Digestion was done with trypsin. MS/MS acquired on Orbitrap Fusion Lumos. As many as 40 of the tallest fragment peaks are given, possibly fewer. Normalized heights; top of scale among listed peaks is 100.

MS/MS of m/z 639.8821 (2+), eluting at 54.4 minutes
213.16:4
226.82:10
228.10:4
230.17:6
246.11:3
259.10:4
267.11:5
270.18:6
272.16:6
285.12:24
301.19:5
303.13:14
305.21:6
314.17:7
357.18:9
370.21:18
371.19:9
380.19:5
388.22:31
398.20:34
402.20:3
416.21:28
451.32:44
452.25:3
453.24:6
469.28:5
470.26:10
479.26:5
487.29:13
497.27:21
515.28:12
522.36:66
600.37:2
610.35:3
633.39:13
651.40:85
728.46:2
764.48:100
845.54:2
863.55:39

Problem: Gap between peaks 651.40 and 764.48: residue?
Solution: They sit 113.08 apart, and that matches leucine or isoleucine (L/I) (residue mass 113.08).

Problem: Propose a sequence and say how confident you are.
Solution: SGTGLVIEAK[+304.2071] (fairly high, 95%) / SGTGIVIEAK[+304.2071] (very low, 5%)
Mass alone cannot separate the I and L versions.

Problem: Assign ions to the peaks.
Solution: 213.16 internal LV, 228.10 b3-H2O, 246.11 b3, 270.18 internal GLV, 272.16 internal TGL, 285.12 b4-H2O, 303.13 b4, 305.21 cleaved tag, 314.17 internal IEA, 388.22 a5, 398.20 b5-H2O, 416.21 b5, 451.32 y1, 487.29 a6, 497.27 b6-H2O, 515.28 b6, 522.36 y2, 610.35 b7-H2O, 633.39 y3-H2O, 651.40 y3, 764.48 y4, 845.54 y5-H2O, 863.55 y5

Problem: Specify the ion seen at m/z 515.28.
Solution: Ion b6 is the peak at m/z 515.28: the first 6 residues (SGTGLV), charge 1+.

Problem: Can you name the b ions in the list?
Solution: b3, b4, b5 and b6.